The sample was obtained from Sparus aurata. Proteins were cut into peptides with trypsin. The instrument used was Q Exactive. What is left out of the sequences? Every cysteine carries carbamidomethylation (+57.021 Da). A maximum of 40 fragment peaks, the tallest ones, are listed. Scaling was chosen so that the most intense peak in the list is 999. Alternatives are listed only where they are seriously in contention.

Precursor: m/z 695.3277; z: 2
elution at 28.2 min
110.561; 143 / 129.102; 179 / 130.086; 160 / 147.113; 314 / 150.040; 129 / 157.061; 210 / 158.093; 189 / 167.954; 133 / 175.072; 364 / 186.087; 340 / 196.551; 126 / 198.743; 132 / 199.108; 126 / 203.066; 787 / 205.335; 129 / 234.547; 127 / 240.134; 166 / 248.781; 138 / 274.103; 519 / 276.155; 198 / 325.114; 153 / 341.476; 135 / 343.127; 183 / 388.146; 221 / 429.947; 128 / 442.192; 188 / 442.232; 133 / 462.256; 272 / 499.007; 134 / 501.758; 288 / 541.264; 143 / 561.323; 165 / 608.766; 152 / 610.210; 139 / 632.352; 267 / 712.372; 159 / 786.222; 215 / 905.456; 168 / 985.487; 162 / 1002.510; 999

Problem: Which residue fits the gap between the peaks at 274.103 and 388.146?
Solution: Spacing 114.043 -> asparagine (N), residue mass 114.043.

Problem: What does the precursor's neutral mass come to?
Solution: Using (m/z − 1.00728) × 2, the mass is 1388.641 Da.

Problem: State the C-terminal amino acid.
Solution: It is lysine (K).

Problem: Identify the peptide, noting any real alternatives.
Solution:
* SDANPTNEVSVEK | 99%

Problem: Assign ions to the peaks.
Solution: 129.102: y1-H2O; 130.086: y1-NH3; 147.113: y1; 158.093: int AN-CO; 175.072: a2; 186.087: int AN; 199.108: int PT; 203.066: b2; 274.103: b3; 276.155: y2; 388.146: b4; 442.192: int PTNE; 462.256: y4; 501.758: y9(2+); 541.264: int PTNEV; 561.323: y5; 905.456: y8; 985.487: y9-NH3; 1002.510: y9

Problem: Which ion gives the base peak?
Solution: Ion y9 is the peak at m/z 1002.510: the last 9 residues (PTNEVSVEK), charge 1+.

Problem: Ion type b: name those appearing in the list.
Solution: b2, b3 and b4.

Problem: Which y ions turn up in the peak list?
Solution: y1, y2, y4, y5, y8 and y9.